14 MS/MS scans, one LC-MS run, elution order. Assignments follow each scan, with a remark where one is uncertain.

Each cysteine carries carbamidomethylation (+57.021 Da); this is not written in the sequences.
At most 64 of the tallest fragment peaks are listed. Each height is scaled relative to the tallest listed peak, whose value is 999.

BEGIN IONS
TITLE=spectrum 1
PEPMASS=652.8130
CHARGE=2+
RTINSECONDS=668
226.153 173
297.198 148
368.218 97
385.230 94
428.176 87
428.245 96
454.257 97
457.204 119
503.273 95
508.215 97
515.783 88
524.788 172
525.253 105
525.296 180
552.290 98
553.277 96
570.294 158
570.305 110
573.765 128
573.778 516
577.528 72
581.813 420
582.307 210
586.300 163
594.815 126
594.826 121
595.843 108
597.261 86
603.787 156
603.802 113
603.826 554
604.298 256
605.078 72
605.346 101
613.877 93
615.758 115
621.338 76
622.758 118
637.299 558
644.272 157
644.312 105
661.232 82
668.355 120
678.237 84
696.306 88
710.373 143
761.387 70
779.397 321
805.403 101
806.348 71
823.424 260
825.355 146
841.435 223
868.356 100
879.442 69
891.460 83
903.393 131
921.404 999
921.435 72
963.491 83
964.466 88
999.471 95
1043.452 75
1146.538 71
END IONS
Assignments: 428.245: y4, 696.306: y6, 921.404: y8, 525.253: y9 2+, 1146.538: y10, 573.778: y10 2+, 710.373: b7, 226.153: y2-H2O, 806.348: y7-H2O, 823.424: y8-H3PO4, 903.393: y8-H2O, 524.788: y10-H3PO4 2+, 779.397: b8-H3PO4, 963.491: b10-H3PO4, 1043.452: b10-H2O, 603.826: precursor-H3PO4 2+, 644.312: precursor-NH3 2+
Candidates:
- SAPKPQTS(+79.97)PSPK 70%
- SAPKPQTSPS(+79.97)PK 30%
Positional isomers that this scan does not fully resolve.

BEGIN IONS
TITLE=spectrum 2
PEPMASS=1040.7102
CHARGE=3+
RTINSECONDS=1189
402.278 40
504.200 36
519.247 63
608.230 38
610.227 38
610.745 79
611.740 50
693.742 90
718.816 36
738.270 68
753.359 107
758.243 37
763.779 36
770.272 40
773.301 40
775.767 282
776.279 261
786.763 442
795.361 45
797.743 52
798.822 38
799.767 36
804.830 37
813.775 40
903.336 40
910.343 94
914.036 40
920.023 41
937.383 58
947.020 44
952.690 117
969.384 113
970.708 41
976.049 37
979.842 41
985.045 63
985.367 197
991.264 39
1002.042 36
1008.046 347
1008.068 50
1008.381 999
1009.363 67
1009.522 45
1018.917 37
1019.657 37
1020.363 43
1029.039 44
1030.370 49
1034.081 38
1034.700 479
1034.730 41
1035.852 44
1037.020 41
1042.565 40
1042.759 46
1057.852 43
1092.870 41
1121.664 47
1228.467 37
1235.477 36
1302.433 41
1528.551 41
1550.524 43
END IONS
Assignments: 519.247: y5, 753.359: y7, 504.200: y9 2+, 693.742: y12 2+, 979.842: y18 2+, 952.690: y26 3+, 985.045: y27 3+, 903.336: y8-NH3, 813.775: y14-H2O 2+, 608.230: b11-H2O 2+, 1008.381: b19-H3PO4 2+, 1008.046: precursor-H3PO4 3+, 1034.700: precursor-H2O 3+
Candidates:
- S(+79.97)PEGPREEEAAGGEEES(+79.97)PDSS(+79.97)PHGEASR 50%
- S(+79.97)PEGPREEEAAGGEEES(+79.97)PDS(+79.97)SPHGEASR 5%
- other 45%
Positional isomers that this scan does not fully resolve.

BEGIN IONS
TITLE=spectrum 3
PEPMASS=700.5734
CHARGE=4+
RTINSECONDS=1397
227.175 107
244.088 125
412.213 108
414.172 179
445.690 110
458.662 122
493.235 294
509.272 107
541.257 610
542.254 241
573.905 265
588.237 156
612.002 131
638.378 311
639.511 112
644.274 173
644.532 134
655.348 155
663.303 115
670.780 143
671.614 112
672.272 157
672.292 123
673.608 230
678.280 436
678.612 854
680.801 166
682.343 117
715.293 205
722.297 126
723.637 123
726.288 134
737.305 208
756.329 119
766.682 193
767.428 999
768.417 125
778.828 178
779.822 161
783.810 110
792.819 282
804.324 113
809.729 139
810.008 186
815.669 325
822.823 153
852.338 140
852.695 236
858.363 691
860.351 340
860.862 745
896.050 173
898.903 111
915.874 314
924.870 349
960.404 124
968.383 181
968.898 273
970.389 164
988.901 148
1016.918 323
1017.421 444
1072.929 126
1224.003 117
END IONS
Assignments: 756.329: y6, 493.235: y8 2+, 737.305: y12 2+, 778.828: y13 2+, 860.351: y14 2+, 573.905: y14 3+, 924.870: y15 2+, 968.383: y16 2+, 1016.918: y17 2+, 678.280: y17 3+, 815.669: y21 3+, 612.002: y21 4+, 858.363: y22 3+, 896.050: y23 3+, 672.292: y23 4+, 227.175: b2, 638.378: b6, 767.428: b7, 244.088: y2-H2O, 670.780: y11-H2O 2+, 915.874: y15-H2O 2+, 1072.929: y18-NH3 2+, 898.903: b16-H2O 2+, 678.612: y17 3+ iso1, 1017.421: y17 2+ iso1
Candidates:
- LLKPGEEPSEYT(-18.01)DEEDTKDHNKQD 55%
- LLKPGEEPSEYTDE(-18.01)EDTKDHNKQD 10%
- LLKPGEEPSEYTDEED(-18.01)TKDHNKQD 10%
- LLKPGEEPSEYTDEE(-18.01)DTKDHNKQD 10%
- other 15%
Positional isomers that this scan does not fully resolve.

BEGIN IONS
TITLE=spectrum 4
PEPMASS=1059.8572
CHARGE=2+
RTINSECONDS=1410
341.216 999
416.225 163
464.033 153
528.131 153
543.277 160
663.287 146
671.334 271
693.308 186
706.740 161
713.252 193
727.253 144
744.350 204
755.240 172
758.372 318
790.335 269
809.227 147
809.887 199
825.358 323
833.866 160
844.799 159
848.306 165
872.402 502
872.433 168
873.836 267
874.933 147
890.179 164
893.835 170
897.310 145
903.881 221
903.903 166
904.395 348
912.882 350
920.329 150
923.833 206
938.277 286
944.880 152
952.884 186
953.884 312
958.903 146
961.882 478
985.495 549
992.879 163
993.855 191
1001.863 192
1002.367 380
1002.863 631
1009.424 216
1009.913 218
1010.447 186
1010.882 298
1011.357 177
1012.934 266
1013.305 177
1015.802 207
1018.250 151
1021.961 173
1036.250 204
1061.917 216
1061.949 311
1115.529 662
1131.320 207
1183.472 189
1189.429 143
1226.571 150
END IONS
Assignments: 341.216: y3, 543.277: y5, 671.334: y6, 758.372: y7, 872.402: y8, 985.495: y9, 528.131: b5, 844.799: y14-H2O 2+, 1036.250: b9-H3PO4, 1010.882: precursor-H3PO4 2+
Candidates:
- S(+79.97)ASSDT(+79.97)S(+79.97)EELNSQDSPPK 20%
- S(+79.97)ASS(+79.97)DTS(+79.97)EELNSQDSPPK 15%
- S(+79.97)AS(+79.97)SDTS(+79.97)EELNSQDSPPK 10%
- SAS(+79.97)SDT(+79.97)S(+79.97)EELNSQDSPPK 10%
- other 45%
Positional isomers that this scan does not fully resolve.

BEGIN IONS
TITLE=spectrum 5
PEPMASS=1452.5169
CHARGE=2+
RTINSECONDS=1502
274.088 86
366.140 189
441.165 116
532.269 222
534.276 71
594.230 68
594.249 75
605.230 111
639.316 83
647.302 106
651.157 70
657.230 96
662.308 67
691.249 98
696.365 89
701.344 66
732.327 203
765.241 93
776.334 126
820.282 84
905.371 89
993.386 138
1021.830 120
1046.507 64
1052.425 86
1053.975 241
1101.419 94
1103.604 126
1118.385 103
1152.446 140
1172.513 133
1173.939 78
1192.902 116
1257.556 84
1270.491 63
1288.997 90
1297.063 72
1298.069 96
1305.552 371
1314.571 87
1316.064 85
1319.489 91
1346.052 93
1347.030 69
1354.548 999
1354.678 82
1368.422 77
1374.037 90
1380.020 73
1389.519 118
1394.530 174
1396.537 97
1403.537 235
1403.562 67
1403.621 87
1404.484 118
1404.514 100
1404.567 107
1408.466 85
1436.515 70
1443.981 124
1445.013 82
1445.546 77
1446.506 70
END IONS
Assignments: 532.269: y4, 647.302: y5, 776.334: y6, 905.371: y7, 605.230: b6, 1101.419: y18-H3PO4 2+, 1408.466: y23-NH3 2+, 1403.537: precursor-H3PO4 2+, 1443.981: precursor-NH3 2+
Candidates:
- ASETDTHSIGEKNS(+79.97)S(+79.97)QS(+79.97)EEDDIER 15%
- ASETDTHS(+79.97)IGEKNS(+79.97)S(+79.97)QSEEDDIER 10%
- ASETDTHS(+79.97)IGEKNSS(+79.97)QS(+79.97)EEDDIER 10%
- ASETDTHS(+79.97)IGEKNS(+79.97)SQS(+79.97)EEDDIER 10%
- other 55%
Positional isomers that this scan does not fully resolve.

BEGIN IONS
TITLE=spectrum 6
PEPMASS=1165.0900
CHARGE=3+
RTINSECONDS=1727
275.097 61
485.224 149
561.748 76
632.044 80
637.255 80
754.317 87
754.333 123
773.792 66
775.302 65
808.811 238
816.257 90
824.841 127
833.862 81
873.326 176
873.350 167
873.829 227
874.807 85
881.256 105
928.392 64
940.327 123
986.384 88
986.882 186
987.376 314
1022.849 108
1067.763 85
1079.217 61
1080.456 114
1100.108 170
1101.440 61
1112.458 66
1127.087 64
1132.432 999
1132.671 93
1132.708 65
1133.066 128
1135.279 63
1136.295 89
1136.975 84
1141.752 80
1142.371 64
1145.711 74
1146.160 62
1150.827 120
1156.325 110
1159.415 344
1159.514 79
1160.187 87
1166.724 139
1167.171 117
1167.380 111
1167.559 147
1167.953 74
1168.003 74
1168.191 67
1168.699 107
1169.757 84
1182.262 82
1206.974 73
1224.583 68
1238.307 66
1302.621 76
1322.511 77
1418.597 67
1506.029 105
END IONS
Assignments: 881.256: y6, 874.807: y14 2+, 485.224: b4, 754.333: b7, 808.811: b14 2+, 873.326: b15 2+, 986.384: b17 2+, 1206.974: b21 2+, 1132.432: precursor-H3PO4 3+, 1159.415: precursor-NH3 3+, 873.829: b15 2+ iso1, 986.882: b17 2+ iso1, 987.376: b17 2+ iso2
Candidates:
- RCPAPGDTQHS(+79.97)EEAEPEPSQEAES(+79.97)GS(+79.97)WER 50%
- RCPAPGDT(+79.97)QHSEEAEPEPSQEAES(+79.97)GS(+79.97)WER 15%
- other 35%
Positional isomers that this scan does not fully resolve.

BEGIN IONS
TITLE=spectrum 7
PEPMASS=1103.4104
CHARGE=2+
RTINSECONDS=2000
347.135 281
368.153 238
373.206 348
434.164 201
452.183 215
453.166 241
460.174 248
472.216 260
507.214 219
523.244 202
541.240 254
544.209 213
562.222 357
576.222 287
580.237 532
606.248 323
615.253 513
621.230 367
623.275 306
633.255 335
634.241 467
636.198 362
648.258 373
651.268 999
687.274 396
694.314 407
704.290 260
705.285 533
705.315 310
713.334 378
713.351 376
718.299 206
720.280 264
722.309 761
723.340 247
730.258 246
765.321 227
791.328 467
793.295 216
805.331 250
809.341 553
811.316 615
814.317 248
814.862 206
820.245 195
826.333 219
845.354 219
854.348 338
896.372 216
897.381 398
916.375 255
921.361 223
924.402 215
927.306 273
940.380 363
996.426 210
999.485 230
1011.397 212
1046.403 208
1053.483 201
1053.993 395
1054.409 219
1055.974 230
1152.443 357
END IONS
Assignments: 452.183: b5, 580.237: b6, 651.268: b7, 722.309: b8, 809.341: b9, 896.372: b10, 373.206: y4-H3PO4, 453.166: y4-H2O, 811.316: y8-H2O, 1011.397: y10-NH3, 347.135: b4-H2O, 434.164: b5-H2O, 562.222: b6-H2O, 633.255: b7-H2O, 634.241: b7-NH3, 704.290: b8-H2O, 705.285: b8-NH3, 791.328: b9-H2O, 623.275: a7, 694.314: a8, 897.381: b10 iso1
Candidates:
- GGSYSQAASSNS(+79.97)AQGSDVS(+79.97)LTA at M+1 45%
- GGSYSQAASSNS(+79.97)AQGS(+79.97)DVSLTA at M+1 15%
- GGSYSQAASSNS(+79.97)AQGSDVSLT(+79.97)A at M+1 10%
- GGSYSQAASSN(+0.98)SAQGSDVS(+79.97)LT(+79.97)A 10%

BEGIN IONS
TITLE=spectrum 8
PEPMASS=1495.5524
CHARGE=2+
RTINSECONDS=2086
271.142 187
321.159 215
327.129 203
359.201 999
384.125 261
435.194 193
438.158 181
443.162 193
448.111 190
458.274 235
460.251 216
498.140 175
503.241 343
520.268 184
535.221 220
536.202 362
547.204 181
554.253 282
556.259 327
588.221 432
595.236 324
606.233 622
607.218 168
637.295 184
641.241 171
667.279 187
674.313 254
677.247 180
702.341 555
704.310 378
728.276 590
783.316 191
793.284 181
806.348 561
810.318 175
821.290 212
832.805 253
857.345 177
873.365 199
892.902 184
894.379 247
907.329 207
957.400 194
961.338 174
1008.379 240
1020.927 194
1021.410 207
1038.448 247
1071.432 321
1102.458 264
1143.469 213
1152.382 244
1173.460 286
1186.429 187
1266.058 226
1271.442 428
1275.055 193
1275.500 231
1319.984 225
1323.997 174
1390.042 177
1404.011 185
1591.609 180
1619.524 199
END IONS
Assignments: 359.201: y3, 458.274: y4, 702.341: y6, 1186.429: y10, 503.241: b5, 806.348: b8, 1143.469: b11, 1038.448: b10-H2O
Candidates:
- SISQSSTDSYSSAAS(+79.97)YTDS(+79.97)SDDEVSPR at M+1 15%
- SISQSSTDSYSSAAS(+79.97)YTDSS(+79.97)DDEVSPR at M+1 10%
- SISQSSTDSYSS(+79.97)AASYTDS(+79.97)SDDEVSPR at M+1 5%
- other 70%
Positional isomers that this scan does not fully resolve.

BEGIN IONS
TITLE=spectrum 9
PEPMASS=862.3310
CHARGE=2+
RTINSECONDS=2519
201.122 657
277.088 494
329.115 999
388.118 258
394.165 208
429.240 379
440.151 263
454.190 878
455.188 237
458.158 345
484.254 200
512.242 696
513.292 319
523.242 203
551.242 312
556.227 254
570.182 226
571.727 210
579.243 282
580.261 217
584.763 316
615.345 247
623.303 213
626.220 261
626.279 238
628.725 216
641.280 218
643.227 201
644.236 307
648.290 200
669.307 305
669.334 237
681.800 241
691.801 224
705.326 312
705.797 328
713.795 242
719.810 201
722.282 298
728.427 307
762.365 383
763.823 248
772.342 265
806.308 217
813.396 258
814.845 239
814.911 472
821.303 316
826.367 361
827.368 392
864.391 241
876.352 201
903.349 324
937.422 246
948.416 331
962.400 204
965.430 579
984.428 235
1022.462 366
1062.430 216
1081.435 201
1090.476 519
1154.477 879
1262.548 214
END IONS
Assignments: 329.115: y2, 458.158: y3, 643.227: y5, 806.308: y6, 903.349: y7, 1154.477: y10, 570.182: b5, 821.303: b8, 440.151: y3-H2O, 1090.476: y10-CH4SO, 201.122: a2, 722.282: int. PYGQEM(+15.99)
Candidates:
- DLSSS(+79.97)PPGPYGQEM(+15.99)Y 35%
- DLS(+79.97)SSPPGPYGQEM(+15.99)Y 10%
- DLSS(+79.97)SPPGPYGQEM(+15.99)Y 10%
- other 45%
Positional isomers that this scan does not fully resolve.

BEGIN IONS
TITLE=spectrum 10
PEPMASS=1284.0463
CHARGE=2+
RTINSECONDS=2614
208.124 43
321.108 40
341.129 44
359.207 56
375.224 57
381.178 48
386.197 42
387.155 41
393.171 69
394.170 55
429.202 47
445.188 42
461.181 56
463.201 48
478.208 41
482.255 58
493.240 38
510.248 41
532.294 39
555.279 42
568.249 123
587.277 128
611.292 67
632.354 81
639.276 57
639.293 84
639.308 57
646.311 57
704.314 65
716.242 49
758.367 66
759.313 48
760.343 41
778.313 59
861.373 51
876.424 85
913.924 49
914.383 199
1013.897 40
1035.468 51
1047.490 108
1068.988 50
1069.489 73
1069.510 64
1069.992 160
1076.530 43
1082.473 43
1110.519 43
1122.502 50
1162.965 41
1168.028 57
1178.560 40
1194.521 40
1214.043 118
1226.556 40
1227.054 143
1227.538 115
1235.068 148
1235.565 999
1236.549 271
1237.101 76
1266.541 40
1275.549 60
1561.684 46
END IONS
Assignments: 587.277: y5, 914.383: y8, 1082.473: y10, 1266.541: y12, 461.181: b3-H2O, 778.313: b6-NH3
Candidates:
- EWYQSTIPQS(+79.97)PSPAPDDPEEGR at M+1 35%
- EWYQSTIPQSPS(+79.97)PAPDDPEEGR at M+1 10%
- EWYQST(+79.97)IPQSPSPAPDDPEEGR at M+1 5%
- EWYQS(+79.97)TIPQSPSPAPDDPEEGR at M+1 5%
- other 45%
Positional isomers that this scan does not fully resolve.

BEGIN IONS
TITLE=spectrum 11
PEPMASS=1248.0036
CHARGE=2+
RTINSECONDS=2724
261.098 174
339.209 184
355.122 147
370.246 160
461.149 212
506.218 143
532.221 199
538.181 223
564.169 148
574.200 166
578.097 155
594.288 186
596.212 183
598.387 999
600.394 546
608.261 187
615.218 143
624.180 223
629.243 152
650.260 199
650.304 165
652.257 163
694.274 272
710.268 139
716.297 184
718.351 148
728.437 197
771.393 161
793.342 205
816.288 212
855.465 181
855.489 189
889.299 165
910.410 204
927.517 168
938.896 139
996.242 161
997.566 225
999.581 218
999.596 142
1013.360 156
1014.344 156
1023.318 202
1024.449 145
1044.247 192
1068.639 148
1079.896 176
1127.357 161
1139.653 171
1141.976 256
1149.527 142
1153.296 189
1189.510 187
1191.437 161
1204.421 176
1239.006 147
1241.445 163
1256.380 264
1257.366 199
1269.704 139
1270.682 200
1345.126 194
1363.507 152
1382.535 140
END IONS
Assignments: 598.387: y5, 855.489: y7, 997.566: y9, 1139.653: y11, 370.246: y3-H2O, 629.243: b6-H3PO4, 1127.357: b10-H3PO4, 1256.380: b11-H3PO4
Candidates:
- S(+79.97)DVEESDSS(+79.97)EEAAAAQEPLQLK at M+2 25%
- S(+79.97)DVEESDS(+79.97)SEEAAAAQEPLQLK at M+2 25%
- S(+79.97)DVEES(+79.97)DSSEEAAAAQEPLQLK at M+2 5%
- SDVEES(+79.97)DSS(+79.97)EEAAAAQEPLQLK at M+2 5%
- other 40%
Positional isomers that this scan does not fully resolve.

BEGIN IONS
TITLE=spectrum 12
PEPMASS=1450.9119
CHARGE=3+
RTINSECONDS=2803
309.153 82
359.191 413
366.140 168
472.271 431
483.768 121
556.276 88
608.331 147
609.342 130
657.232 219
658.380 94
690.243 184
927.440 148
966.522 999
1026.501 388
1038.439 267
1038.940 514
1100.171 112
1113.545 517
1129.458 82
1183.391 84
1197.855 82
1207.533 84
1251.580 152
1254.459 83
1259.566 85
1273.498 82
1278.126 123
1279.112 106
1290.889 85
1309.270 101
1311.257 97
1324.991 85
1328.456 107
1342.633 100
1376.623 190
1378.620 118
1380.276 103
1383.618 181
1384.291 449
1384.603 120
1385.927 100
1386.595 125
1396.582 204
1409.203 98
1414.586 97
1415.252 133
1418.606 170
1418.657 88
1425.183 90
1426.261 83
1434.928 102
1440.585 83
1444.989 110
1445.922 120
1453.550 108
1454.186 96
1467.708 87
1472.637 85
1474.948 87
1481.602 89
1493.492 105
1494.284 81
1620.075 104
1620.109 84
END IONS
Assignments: 359.191: y3, 472.271: y4, 658.380: y6, 966.522: y9, 483.768: y9 2+, 1038.439: y19 2+, 927.440: b10, 1026.501: b11, 309.153: int. PPN, 1038.940: y19 2+ iso1
Candidates:
- APTPVSASSEVS(+79.97)PES(+79.97)QEDSETPAEEDSGS(+79.97)EQPPNSVLPDK 15%
- APTPVSASSEVSPES(+79.97)QEDSET(+79.97)PAEEDS(+79.97)GSEQPPNSVLPDK 10%
- APTPVSASSEVSPES(+79.97)QEDS(+79.97)ETPAEEDS(+79.97)GSEQPPNSVLPDK 10%
- APTPVSASSEVSPES(+79.97)QEDSETPAEEDS(+79.97)GS(+79.97)EQPPNSVLPDK 10%
- other 55%
Positional isomers that this scan does not fully resolve.

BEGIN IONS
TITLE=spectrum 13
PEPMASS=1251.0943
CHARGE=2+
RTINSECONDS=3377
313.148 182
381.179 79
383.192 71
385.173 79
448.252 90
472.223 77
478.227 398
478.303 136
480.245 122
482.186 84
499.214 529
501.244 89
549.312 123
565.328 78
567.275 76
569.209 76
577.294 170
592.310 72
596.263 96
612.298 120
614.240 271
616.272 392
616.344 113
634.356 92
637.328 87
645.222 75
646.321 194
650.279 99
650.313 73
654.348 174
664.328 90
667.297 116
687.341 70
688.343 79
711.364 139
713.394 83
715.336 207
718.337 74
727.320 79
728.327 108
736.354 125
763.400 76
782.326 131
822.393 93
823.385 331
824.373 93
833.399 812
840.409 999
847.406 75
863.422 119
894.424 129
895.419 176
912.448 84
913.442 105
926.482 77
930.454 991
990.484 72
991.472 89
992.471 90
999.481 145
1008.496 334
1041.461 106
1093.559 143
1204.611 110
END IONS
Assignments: 736.354: y7, 833.399: y8, 930.454: y9, 654.348: b6, 711.364: b7, 840.409: b8, 1008.496: b10, 1204.611: b12, 718.337: y7-H2O, 912.448: y9-H2O, 999.481: y10-H3PO4, 637.328: b6-NH3, 822.393: b8-H2O, 823.385: b8-NH3, 990.484: b10-H2O, 991.472: b10-NH3, 313.148: int. PNT, 383.192: int. PADV, 385.173: int. TGEP, 478.227: int. PPPAD, 478.303: int. PAPVL, 480.245: int. PPADV, 499.214: int. PNTGE, 567.275: int. PPADVS, 577.294: int. PPPADV, 596.263: int. PNTGEP, 992.471: b10-NH3 iso1
Candidates:
- ILDPNTGEPAPVLSS(+79.97)PPPADVSTF 75%
- ILDPNTGEPAPVLS(+79.97)SPPPADVSTF 15%
Positional isomers that this scan does not fully resolve.

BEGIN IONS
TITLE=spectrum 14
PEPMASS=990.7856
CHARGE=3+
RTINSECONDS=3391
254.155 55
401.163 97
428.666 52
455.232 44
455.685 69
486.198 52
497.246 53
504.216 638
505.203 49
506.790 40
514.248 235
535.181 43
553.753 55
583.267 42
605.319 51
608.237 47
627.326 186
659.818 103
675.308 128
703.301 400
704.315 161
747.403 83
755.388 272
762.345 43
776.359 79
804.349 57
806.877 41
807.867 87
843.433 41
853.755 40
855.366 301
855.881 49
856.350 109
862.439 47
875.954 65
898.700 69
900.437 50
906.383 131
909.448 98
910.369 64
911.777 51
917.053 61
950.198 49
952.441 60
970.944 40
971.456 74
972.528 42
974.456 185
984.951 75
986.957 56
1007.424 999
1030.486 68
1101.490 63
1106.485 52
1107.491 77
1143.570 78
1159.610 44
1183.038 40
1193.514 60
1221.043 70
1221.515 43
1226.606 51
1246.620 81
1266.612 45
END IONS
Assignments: 910.369: y8, 455.685: y8 2+, 1007.424: y9, 504.216: y9 2+, 1106.485: y10, 553.753: y10 2+, 855.366: y15 2+, 401.163: b4, 514.248: b5, 627.326: b6, 755.388: b7, 909.448: y9-H3PO4, 455.232: y9-H3PO4 2+, 971.456: b9-H2O, 703.301: int. PES(+79.97)PIV, 1107.491: y10 iso1
Candidates:
- EAEALLQSM(+15.99)GLTPES(+79.97)PIVPPPMS(+79.97)PSSK at M+1 45%
- EAEALLQSM(+15.99)GLTPES(+79.97)PIVPPPMSPS(+79.97)SK at M+1 20%
- EAEALLQSM(+15.99)GLTPES(+79.97)PIVPPPMSPSS(+79.97)K at M+1 15%
- other 20%
Positional isomers that this scan does not fully resolve.

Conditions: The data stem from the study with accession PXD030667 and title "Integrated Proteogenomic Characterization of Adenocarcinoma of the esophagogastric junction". The biological source of the sample is Homo sapiens. Tissue ground in liquid nitrogen, Triton X-100 lysis, TCA precipitation, trypsin digestion; IMAC phosphopeptide enrichment for phosphoproteome; nanoElute nanoLC on 25 cm C18 column, timsTOF Pro in PASEF mode. The peptides result from digestion with trypsin.